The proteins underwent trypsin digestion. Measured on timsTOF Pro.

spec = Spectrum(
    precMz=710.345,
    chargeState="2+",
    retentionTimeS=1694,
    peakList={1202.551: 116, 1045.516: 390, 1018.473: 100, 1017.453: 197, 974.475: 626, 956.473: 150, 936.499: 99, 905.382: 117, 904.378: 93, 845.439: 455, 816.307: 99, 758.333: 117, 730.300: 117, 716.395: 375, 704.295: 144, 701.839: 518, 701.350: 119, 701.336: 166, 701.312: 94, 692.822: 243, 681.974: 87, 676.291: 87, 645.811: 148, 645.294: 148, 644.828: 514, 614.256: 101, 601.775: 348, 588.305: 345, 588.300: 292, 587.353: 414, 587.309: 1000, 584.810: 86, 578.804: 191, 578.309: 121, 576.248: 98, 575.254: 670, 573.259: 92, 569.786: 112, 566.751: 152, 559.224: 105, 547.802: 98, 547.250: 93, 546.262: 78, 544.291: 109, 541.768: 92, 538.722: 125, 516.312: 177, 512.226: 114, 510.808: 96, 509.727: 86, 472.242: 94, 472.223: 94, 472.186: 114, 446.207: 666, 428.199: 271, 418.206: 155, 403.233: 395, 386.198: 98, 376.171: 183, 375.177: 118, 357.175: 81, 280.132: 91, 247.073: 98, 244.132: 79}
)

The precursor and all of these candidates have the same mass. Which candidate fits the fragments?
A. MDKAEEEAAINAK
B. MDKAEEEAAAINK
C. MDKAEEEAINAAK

Choice C (MDKAEEEAINAAK). Matched b and y fragment ions: 16 for A, 14 for B and 18 for C.

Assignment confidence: 0.99
Peak identities:
DK internal 244.132
b2 247.073
b3 375.177
y4-NH3 386.198
y4 403.233
b4-H2O 428.199
b4 446.207
y5 516.312
b5 575.254
y11-H2O^2 578.309
y11-NH3^2 578.804
y11^2 587.309
y6 587.353
b11^2 601.775
y12^2 644.828
parent-H2O^2 701.336
parent-NH3^2 701.839
b6 704.295
y7 716.395
b7-NH3 816.307
y8 845.439
b8 904.378
y9-H2O 956.473
y9 974.475
b9 1017.453
y10 1045.516
b11 1202.551